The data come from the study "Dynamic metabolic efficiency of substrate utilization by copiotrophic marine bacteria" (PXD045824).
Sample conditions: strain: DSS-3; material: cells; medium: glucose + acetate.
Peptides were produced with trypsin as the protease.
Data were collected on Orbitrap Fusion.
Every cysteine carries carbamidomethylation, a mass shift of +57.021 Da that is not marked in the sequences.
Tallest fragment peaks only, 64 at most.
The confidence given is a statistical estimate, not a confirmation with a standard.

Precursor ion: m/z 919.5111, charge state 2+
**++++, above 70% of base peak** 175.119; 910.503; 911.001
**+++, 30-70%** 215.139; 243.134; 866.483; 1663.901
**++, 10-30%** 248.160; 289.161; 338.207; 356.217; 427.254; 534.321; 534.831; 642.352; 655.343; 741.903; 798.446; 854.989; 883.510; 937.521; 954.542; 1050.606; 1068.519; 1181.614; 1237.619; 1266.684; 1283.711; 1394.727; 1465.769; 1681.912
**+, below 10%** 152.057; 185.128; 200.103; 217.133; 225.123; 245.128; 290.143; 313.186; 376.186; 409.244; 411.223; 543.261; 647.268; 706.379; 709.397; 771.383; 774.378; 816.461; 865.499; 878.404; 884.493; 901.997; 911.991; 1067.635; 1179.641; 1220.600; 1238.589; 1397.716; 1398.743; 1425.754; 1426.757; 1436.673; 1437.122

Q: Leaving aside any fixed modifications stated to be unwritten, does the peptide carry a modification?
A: Nope.

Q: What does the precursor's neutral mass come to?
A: 1837.008 Da, which is the difference m/z − 1.00728 multiplied by 2.

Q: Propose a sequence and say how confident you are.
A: EIIAQSELAPILNRDR
Chance of being right: 99%
Close rivals: -

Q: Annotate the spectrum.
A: 175.119 -> y1; 290.143 -> y2; 883.510 -> y7; 954.542 -> y8; 1067.635 -> y9; 534.321 -> y9^2; 1283.711 -> y11; 706.379 -> y12^2; 741.903 -> y13^2; 798.446 -> y14^2; 854.989 -> y15^2; 243.134 -> b2; 356.217 -> b3; 427.254 -> b4; 771.383 -> b7; 1663.901 -> b15; 543.261 -> y4-NH3; 865.499 -> y7-H2O; 866.483 -> y7-NH3; 937.521 -> y8-NH3; 1050.606 -> y9-NH3; 1179.641 -> y10-NH3; 1266.684 -> y11-NH3; 1394.727 -> y12-NH3; 1465.769 -> y13-NH3; 225.123 -> b2-H2O; 338.207 -> b3-H2O; 409.244 -> b4-H2O; 215.139 -> a2; 910.503 -> p-H2O^2; 911.001 -> p-NH3^2; 185.128 -> int. IA; 200.103 -> int. AQ; 313.186 -> int. IAQ; 411.223 -> int. ELAP; 709.397 -> int. PILNRD

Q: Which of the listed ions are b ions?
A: b2, b3, b4, b7 and b15.

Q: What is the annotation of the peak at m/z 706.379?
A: The peak at m/z 706.379 comes from y12^2, that is, the last 12 residues (QSELAPILNRDR), charge 2+.